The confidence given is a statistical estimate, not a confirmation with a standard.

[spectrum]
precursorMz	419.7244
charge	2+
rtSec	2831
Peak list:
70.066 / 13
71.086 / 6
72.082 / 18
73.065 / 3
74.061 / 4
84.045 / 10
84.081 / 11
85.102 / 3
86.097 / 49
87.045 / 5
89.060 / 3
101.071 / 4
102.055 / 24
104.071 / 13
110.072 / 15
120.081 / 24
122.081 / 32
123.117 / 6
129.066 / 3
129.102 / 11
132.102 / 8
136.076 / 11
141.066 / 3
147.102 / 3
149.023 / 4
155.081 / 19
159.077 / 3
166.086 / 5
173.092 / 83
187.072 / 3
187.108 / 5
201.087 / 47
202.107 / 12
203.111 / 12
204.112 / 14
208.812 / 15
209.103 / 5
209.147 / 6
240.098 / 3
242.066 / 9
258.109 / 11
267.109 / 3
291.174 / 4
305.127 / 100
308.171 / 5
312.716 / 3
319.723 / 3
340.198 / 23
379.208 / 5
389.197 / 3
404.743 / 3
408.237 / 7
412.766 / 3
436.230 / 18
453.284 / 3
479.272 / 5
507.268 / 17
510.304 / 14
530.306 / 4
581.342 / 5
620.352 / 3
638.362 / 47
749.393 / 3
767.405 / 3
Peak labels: [(84.045, "immonium E-H2O"), (86.097, "immonium L/I"), (102.055, "immonium E"), (110.072, "immonium H"), (132.102, "y1"), (173.092, "a2"), (201.087, "b2"), (240.098, "b3-H2O"), (258.109, "b3"), (291.174, "y6++"), (308.171, "GLH internal"), (340.198, "y3"), (379.208, "AGLH internal"), (453.284, "y4"), (510.304, "y5"), (581.342, "y6"), (638.362, "y7"), (749.393, "y8-H2O"), (767.405, "y8")]
Sequence: AEGAGLHAL - very strong, 99%
Mods: none; Elemental formula: C36H59N11O12; Calculated monoisotopic mass: 837.4345 Da; Mass error: -0.3 ppm; Intensity explained: 44%; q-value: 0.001; Taxon: Homo sapiens; Precursor neutral mass: 837.434 Da

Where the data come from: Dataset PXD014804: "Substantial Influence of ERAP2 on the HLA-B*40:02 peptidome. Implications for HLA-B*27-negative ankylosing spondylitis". Species: Homo sapiens. Recorded for this sample: strain: HMy2.C1R transfected with HLA-B*40:02; material: B lymphoblastoid cells; extract: HLA class I-bound peptides (W6/32 immunoaffinity, acid elution). There was no protease digestion in this experiment. The measurements used Q Exactive as the mass spectrometer and HCD for fragmentation.